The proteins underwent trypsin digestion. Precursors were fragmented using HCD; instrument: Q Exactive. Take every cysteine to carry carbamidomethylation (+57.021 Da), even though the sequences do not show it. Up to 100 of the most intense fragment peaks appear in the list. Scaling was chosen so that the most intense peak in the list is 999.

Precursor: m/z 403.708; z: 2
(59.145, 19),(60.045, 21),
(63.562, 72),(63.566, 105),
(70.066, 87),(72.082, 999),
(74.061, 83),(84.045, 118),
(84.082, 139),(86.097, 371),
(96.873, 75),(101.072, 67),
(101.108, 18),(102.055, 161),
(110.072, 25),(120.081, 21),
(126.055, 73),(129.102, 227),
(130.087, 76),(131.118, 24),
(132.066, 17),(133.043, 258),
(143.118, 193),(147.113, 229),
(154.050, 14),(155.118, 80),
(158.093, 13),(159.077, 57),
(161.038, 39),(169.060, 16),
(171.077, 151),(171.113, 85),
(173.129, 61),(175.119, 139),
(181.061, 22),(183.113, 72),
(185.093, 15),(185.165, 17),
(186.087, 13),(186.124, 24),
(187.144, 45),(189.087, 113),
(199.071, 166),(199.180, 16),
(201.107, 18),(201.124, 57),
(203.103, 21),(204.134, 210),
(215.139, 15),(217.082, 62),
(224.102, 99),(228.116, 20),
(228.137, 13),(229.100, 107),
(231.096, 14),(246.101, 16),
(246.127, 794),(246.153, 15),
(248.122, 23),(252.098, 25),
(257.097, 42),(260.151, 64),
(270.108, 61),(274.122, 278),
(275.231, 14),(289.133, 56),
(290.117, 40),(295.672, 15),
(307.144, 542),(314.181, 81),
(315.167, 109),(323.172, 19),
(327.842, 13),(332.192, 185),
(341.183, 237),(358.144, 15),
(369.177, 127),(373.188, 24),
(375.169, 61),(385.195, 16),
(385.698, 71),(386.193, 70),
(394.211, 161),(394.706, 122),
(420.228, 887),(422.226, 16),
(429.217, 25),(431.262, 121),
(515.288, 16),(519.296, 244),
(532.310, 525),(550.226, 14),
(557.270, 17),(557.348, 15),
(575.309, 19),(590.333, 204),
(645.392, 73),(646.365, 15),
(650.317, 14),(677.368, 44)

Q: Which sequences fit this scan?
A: ESAVLCK [0.99]

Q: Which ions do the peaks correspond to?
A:
| m/z | ion |
|---|---|
| 147.11 | y1 |
| 307.14 | y2 |
| 420.23 | y3 |
| 519.30 | y4 |
| 260.15 | y4^2 |
| 590.33 | y5 |
| 295.67 | y5^2 |
| 677.37 | y6 |
| 217.08 | b2 |
| 129.10 | y1-H2O |
| 130.09 | y1-NH3 |
| 289.13 | y2-H2O |
| 290.12 | y2-NH3 |
| 199.07 | b2-H2O |
| 270.11 | b3-H2O |
| 369.18 | b4-H2O |
| 102.06 | a1 |
| 189.09 | a2 |
| 394.71 | parent-H2O^2 |
| 143.12 | int AV-CO |
| 159.08 | int SA |
| 171.11 | int AV |
| 373.19 | int VLC |
| 60.05 | imm. S |
| 72.08 | imm. V |
| 84.05 | imm. E-H2O |
| 84.08 | imm. K-NH3 |
| 86.10 | imm. L/I |
| 101.11 | imm. K |
| 133.04 | imm. C(cam) |
Likely co-fragmented peptide: CLTVQGK, charge 2, m/z 403.22; its peaks: y2 204.13, b2 274.12, y3 332.19, b3 375.17, y4 431.26, y5 532.31, y6 645.39